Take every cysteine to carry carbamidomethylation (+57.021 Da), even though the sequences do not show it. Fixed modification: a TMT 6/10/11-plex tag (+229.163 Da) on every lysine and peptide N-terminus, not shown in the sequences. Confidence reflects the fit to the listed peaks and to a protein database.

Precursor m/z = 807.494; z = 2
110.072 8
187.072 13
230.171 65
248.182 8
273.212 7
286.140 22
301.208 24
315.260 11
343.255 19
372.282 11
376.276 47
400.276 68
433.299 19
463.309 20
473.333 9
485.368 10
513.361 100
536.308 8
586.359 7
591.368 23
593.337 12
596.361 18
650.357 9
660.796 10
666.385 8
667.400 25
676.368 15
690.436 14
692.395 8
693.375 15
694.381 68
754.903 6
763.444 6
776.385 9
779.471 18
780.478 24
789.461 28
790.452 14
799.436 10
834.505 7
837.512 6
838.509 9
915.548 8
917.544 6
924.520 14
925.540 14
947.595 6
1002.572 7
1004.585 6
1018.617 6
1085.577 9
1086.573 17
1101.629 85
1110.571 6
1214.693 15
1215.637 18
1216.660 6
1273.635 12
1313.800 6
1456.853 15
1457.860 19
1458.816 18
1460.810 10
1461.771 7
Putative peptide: AVIPSHLAYGK (prob. 99%)
Theoretical neutral mass: 1612.9707 Da
Matched intensity: 47%
Cleavages seen: 10 of 10
Protein match: peptidylprolyl isomerase (Fkbp11, A6KCA2)
Taxon: Rattus norvegicus
Precursor neutral mass: 1612.973 Da
Labelled peaks:
376.276	y1
433.299	y2
596.361	y3
667.400	y4
780.478	y5
917.544	y6
1004.585	y7
1101.629	y8
301.208	b1
400.276	b2
513.361	b3
834.505	b6
947.595	b7
1018.617	b8
273.212	a1
372.282	a2
485.368	a3
110.072	Imm-H
230.171	tag ion

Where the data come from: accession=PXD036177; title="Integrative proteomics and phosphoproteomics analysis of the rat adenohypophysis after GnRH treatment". Organism: Rattus norvegicus. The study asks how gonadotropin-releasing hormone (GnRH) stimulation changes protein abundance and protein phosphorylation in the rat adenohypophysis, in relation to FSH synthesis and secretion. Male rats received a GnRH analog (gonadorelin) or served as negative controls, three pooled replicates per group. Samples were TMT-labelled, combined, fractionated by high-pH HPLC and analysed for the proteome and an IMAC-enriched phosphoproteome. Sample details: material: adenohypophysis; multiplexed conditions: negative control and GnRH (gonadorelin) treated. Protein digestion was performed with trypsin. For these measurements the instrument was Q Exactive HF and fragmentation was done by HCD.